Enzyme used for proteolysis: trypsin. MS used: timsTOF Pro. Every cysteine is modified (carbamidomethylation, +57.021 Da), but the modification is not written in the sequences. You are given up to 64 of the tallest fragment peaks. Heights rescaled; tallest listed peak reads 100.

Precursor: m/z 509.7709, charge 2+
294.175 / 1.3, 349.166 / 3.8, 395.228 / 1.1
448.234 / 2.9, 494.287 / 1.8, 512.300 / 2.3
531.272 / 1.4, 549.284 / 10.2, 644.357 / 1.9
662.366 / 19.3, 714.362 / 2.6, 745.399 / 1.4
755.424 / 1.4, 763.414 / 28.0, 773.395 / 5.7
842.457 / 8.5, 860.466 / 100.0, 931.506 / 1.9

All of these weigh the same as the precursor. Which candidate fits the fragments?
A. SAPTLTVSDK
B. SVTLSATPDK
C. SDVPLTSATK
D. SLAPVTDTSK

A. Matches among the b and y ions: 7 for A, 2 for B, 1 for C and 1 for D.

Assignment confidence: 0.99
Ions assigned: {"y3": 349.166, "y4": 448.234, "y5": 549.284, "y6": 662.366, "y7": 763.414, "y8": 860.466, "y9": 931.506, "y5-H2O": 531.272, "y6-H2O": 644.357, "y7-H2O": 745.399, "y8-H2O": 842.457}